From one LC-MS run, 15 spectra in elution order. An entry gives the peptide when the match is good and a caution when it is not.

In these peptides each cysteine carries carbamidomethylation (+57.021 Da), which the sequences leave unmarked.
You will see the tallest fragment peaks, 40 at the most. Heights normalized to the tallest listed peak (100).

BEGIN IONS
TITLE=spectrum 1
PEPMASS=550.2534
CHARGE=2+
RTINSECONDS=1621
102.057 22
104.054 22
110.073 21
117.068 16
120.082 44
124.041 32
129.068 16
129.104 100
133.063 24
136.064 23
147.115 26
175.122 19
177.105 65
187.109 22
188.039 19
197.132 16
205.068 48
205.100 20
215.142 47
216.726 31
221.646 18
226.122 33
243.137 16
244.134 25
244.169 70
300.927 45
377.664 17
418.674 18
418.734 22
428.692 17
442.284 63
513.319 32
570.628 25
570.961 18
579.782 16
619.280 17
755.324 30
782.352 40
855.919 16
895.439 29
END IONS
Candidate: GM[Oxidation]IYDSQNR
Est. probability: 90%
Chemical formula: C44H70N14O17S; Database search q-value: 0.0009
Annotated peaks: 175.122 y1 +R; 619.280 y5; 782.352 y6 +Y; 895.439 y7 +I; 205.068 b2 +GM[Oxidation]; 104.054 imm(M)

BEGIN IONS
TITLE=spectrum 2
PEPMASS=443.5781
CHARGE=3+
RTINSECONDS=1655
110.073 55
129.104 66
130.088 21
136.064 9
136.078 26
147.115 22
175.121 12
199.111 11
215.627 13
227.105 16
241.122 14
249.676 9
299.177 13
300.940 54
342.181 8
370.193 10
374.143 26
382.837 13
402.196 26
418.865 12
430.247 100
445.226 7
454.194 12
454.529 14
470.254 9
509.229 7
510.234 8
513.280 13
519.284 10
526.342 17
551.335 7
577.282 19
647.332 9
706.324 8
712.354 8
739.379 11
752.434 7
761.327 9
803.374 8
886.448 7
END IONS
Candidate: VKNAIPEM[Oxidation]PASR
Est. probability: 90%
Chemical formula: C56H97N17O18S; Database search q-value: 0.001; Source protein: Aspartyl/glutamyl-tRNA(Asn/Gln) amidotransferase subunit B (gatB, A0A2R7ZYQ8)
Annotated peaks: 175.121 y1 +R; 430.247 y4 +PAS; 215.627 y4++; 577.282 y5 +M[Oxidation]; 706.324 y6 +E; 803.374 y7 +P; 402.196 y7++; 526.342 b5; 752.434 b7 +PE; 739.379 y7-CH4SO; 370.193 y7-CH4SO++; 299.177 int(NAI); 374.143 int(PEM[Oxidation])

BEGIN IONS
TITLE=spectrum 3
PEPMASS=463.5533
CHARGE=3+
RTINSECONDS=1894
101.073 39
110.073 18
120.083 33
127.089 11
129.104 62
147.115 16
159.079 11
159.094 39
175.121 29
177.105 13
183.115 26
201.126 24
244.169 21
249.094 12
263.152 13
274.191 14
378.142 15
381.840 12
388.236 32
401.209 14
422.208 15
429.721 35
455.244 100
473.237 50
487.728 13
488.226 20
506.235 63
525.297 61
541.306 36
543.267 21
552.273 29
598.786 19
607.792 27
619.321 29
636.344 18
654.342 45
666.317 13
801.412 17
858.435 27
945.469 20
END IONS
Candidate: EVWMNGHDATTK
Est. probability: 90%
Chemical formula: C59H89N17O20S; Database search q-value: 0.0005
Annotated peaks: 147.115 y1 +K; 422.208 y8++; 487.728 y9++ +M; 201.126 a2; 110.073 imm(H); 159.094 imm(W)

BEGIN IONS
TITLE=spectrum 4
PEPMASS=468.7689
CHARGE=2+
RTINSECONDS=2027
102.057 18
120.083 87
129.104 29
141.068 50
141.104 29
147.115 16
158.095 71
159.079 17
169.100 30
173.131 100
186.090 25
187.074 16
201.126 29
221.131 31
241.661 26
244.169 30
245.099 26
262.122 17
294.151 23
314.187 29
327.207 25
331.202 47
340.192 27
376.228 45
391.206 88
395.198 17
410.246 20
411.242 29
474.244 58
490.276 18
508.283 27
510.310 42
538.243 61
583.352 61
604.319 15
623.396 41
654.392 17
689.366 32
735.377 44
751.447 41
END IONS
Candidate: NAPAPEIPK
Est. probability: 99%
Chemical formula: C42H69N11O13; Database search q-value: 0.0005; Source protein: RNA helicase (CKN69_01810, A0A2R7ZYS2)
Annotated peaks: 147.115 y1 +K; 244.169 y2 +P; 583.352 y5 +PEI; 654.392 y6 +A; 751.447 y7 +P; 376.228 y7++; 186.090 b2 +NA; 129.104 y1-H2O; 158.095 a2; 340.192 int(PEI); 395.198 int(PAPE); 508.283 int(PAPEI); 102.057 imm(E)
Apparently also in the isolation window: KANPVILEPM[Oxidation]M[Oxidation]K/3 at m/z 468.26, with 294.151 y2; 314.187 b3; 411.242 b4; 510.310 b5; 538.243 y4; 623.396 b6

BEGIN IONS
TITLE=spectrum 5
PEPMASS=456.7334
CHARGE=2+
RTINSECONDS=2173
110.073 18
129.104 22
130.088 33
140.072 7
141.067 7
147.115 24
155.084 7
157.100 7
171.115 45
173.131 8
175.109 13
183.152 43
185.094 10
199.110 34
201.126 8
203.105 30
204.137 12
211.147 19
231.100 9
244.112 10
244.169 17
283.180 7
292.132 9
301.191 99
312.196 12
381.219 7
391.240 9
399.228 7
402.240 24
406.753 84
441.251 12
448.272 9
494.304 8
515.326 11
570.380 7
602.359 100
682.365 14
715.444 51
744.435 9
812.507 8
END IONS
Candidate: TEYQFPK
Est. probability: 98%
Chemical formula: C43H61N9O13; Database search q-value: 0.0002
Annotated peaks: 147.115 y1 +K; 244.169 y2 +P; 391.240 y3 +F; 682.365 y5 +YQ; 231.100 b2 +TE; 129.104 y1-H2O; 130.088 y1-NH3; 203.105 a2
Apparently also in the isolation window: TPISITPGK/2 at m/z 457.28, with 199.110 b2; 204.137 y2; 301.191 y3; 312.196 b3; 399.228 b4; 402.240 y4; 515.326 y5; 602.359 y6; 715.444 y7

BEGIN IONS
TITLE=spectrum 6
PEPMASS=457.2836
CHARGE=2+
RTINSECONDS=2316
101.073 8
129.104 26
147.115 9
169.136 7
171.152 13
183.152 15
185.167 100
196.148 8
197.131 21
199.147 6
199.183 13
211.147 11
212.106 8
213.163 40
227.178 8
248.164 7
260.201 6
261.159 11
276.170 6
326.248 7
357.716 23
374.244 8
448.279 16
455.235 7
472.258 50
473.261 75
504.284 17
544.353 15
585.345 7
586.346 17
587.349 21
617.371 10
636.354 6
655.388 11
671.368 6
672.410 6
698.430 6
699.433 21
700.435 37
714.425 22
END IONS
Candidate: QIQGINLK
Est. probability: 90%
Chemical formula: C40H72N12O12; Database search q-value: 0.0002
Annotated peaks: 147.115 y1 +K; 260.201 y2 +L; 374.244 y3 +N; 544.353 y5 +GI; 672.410 y6 +Q; 129.104 y1-H2O; 655.388 y6-NH3; 636.354 b6-H2O; 101.073 a1; 448.279 prec-H2O++
Apparently also in the isolation window: VIILPNNK/2 at m/z 455.80, with 213.163 b2; 261.159 y2; 326.248 b3; 472.258 y4; 585.345 y5; 698.430 y6

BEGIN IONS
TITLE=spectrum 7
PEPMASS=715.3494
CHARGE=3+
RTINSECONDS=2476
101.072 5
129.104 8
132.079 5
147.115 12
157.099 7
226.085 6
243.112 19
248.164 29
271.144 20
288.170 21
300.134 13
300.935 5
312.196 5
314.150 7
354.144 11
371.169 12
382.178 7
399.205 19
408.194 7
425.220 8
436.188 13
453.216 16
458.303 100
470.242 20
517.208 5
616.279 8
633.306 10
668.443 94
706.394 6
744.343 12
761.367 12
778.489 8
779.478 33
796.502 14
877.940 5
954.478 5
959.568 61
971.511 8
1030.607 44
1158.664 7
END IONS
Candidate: M[Oxidation]ELDLYDETGKVTTEQQK
Est. probability: 60%
Alternatives: another sequence or form (prob. 40%)
Annotated peaks: 147.115 y1 +K; 877.940 y15++; 129.104 y1-H2O; 101.072 imm(Q)

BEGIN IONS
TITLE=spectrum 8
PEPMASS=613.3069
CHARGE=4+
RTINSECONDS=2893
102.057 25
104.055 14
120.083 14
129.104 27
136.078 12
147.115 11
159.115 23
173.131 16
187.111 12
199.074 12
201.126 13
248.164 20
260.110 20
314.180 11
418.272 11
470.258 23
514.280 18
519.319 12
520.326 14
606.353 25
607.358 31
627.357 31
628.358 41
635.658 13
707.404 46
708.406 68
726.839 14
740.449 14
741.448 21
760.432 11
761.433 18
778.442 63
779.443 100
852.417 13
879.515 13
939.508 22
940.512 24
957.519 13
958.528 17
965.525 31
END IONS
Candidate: VTTEDPMNHFLPDTGKIDTYR
Est. probability: 45%
Alternatives: another sequence or form (prob. 55%)
Annotated peaks: 635.658 y16+++; 201.126 b2 +VT; 173.131 a2; 104.055 imm(M); 120.083 imm(F); 136.078 imm(Y)

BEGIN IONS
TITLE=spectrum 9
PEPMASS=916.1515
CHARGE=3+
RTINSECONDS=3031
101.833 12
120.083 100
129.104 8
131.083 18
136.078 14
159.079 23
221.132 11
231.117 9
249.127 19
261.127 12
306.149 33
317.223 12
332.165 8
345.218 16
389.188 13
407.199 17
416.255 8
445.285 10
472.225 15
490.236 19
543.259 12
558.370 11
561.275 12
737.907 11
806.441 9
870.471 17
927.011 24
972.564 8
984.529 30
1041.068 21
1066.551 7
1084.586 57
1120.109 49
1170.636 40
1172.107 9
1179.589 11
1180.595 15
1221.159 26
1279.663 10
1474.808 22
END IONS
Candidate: SAFTTASIDLGAHPEYLGKNDIQLGK
Est. probability: 99%
Chemical formula: C122H192N32O40; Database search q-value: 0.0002; Source protein: Ornithine carbamoyltransferase (argF, A0AAW8R9Z6)
Annotated peaks: 317.223 y3 +LGK; 445.285 y4 +Q; 558.370 y5 +I; 972.564 y9; 1474.808 y13; 737.907 y13++; 806.441 y14++ +H; 870.471 y16++ +GA; 927.011 y17++ +L; 984.529 y18++ +D; 1041.068 y19++ +I; 1084.586 y20++ +S; 1120.109 y21++ +A; 1170.636 y22++ +T; 1221.159 y23++ +T; 159.079 b2 +SA; 306.149 b3 +F; 407.199 b4 +T; 129.104 y1-H2O; 389.188 b4-H2O; 490.236 b5-H2O; 561.275 b6-H2O; 131.083 a2; 221.132 int(FT-CO); 231.117 int(FT-H2O); 249.127 int(FT); 120.083 imm(F); 136.078 imm(Y)

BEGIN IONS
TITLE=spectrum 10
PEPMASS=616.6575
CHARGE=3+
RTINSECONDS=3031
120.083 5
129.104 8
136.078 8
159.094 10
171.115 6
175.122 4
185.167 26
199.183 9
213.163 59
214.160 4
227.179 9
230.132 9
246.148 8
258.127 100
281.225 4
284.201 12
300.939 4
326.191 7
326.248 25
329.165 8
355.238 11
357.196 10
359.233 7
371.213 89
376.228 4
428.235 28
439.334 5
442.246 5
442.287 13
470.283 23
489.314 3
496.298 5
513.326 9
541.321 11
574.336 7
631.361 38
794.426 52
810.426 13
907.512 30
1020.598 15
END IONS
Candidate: QISYFVDGKPFEYVR
Est. probability: 60%
Alternatives: another sequence or form (prob. 40%)
Annotated peaks: 175.122 y1 +R; 810.426 y6; 120.083 imm(F); 136.078 imm(Y)

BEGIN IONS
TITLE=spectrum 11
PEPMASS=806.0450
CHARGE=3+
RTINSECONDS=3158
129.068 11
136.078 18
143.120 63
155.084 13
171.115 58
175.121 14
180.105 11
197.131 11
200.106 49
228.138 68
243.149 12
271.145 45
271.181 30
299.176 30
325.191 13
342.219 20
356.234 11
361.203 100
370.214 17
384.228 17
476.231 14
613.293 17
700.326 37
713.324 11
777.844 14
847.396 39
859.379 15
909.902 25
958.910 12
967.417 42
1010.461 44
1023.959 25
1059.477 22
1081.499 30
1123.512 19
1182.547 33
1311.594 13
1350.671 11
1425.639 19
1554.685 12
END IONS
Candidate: VAGAALDTYENETAYFSHDWR
Est. probability: 99%
Chemical formula: C108H150N28O36; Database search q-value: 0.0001
Annotated peaks: 175.121 y1 +R; 361.203 y2 +W; 476.231 y3 +D; 613.293 y4 +H; 700.326 y5 +S; 847.396 y6 +F; 1010.461 y7 +Y; 1081.499 y8 +A; 1182.547 y9 +T; 1311.594 y10 +E; 1425.639 y11 +N; 713.324 y11++; 1554.685 y12 +E; 777.844 y12++; 859.379 y13++ +Y; 909.902 y14++ +T; 967.417 y15++ +D; 1023.959 y16++ +L; 1059.477 y17++ +A; 1123.512 y19++ +GA; 171.115 b2 +VA; 228.138 b3 +G; 299.176 b4 +A; 370.214 b5 +A; 958.910 y15-NH3++; 143.120 a2; 271.181 a4; 342.219 a5; 129.068 int(AG); 200.106 int(AGA); 271.145 int(AGAA); 136.078 imm(Y)

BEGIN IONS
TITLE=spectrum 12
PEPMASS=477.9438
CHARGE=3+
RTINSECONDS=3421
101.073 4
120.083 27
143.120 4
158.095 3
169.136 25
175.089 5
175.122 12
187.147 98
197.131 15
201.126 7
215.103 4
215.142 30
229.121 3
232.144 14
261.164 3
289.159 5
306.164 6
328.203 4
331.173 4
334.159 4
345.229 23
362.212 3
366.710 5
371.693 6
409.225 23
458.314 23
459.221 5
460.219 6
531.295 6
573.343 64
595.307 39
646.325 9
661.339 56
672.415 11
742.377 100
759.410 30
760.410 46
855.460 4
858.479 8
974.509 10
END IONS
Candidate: FREIDVVDLLGR
Est. probability: 99%
Chemical formula: C64H106N18O19; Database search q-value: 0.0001
Annotated peaks: 175.122 y1 +R; 232.144 y2 +G; 345.229 y3 +L; 458.314 y4 +L; 573.343 y5 +D; 672.415 y6 +V; 661.339 b5; 331.173 b5++; 760.410 b6 +V; 974.509 b8 +VD; 158.095 y1-NH3; 328.203 y3-NH3; 201.126 int(ID-CO); 229.121 int(ID); 120.083 imm(F)
Apparently also in the isolation window: TLFWSFR/2 at m/z 478.76, with 215.142 b2; 362.212 b3; 409.225 y3; 595.307 y4; 742.377 y5; 855.460 y6

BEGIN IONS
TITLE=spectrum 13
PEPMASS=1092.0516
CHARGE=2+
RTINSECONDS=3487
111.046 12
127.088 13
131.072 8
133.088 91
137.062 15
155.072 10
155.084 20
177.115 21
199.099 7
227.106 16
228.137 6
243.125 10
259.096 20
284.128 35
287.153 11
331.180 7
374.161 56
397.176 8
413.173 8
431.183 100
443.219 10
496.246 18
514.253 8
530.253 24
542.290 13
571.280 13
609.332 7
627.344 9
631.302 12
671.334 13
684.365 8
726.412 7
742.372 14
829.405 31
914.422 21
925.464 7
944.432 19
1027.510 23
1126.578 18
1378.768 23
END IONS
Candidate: ALEEVEAGDLVIDPTTVGPEE
Est. probability: 99%
Chemical formula: C94H151N21O38; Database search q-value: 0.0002; Source protein: DNA-directed RNA polymerase subunit omega (rpoZ, A0A2R8A1B2)
Annotated peaks: 374.161 y3 +PEE; 431.183 y4 +G; 530.253 y5 +V; 631.302 y6 +T; 829.405 y8 +PT; 944.432 y9 +D; 443.219 b4; 542.290 b5 +V; 671.334 b6 +E; 742.372 b7 +A; 914.422 b9 +GD; 1027.510 b10 +L; 1126.578 b11 +V; 259.096 y2-H2O; 413.173 y4-H2O; 127.088 int(GP-CO); 155.084 int(GP); 227.106 int(PE); 284.128 int(GPE)

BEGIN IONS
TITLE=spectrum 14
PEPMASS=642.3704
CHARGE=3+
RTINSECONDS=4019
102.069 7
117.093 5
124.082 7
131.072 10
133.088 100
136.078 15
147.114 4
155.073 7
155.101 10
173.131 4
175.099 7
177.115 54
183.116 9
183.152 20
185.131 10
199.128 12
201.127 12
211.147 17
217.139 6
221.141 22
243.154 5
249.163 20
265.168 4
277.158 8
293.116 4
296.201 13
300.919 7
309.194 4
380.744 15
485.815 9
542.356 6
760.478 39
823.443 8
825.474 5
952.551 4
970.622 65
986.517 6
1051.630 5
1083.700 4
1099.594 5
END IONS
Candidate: IYEIQNIVEHILIAEK
Est. probability: 90%
Chemical formula: C89H145N21O26; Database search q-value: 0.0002
Annotated peaks: 147.114 y1 +K; 952.551 y8; 1051.630 y9 +V; 277.158 b2 +IY; 825.474 b14++; 249.163 a2; 136.078 imm(Y)

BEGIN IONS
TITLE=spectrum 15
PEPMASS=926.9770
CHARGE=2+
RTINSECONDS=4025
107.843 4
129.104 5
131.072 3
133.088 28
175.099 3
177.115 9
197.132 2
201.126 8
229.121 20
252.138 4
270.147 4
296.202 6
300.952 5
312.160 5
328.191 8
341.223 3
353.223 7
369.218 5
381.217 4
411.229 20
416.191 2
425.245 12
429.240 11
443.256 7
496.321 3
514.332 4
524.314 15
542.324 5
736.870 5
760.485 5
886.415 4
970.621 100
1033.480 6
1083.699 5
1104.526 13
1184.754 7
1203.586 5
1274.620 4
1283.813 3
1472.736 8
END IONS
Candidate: [Gln->pyro-Glu]-QLGVPTAVAFSNYFEAR
Est. probability: 90%
Chemical formula: C86H125N21O25; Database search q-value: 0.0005
Annotated peaks: 886.415 y7; 1033.480 y8 +F; 1104.526 y9 +A; 1203.586 y10 +V; 1274.620 y11 +A; 1472.736 y13 +PT; 736.870 y13++; 381.217 b4; 197.132 a2; 353.223 a4

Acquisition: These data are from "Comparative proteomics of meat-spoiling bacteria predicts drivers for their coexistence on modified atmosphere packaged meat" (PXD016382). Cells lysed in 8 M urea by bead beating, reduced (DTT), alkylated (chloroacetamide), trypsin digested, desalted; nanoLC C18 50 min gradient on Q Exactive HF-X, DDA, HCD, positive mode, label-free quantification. Conditions of this sample: material: bacterial cells; medium: meat simulation medium; time: exponential growth phase. Digestion of the proteins employed trypsin. Fragmentation was carried out by HCD, with Q Exactive HF-X as the instrument.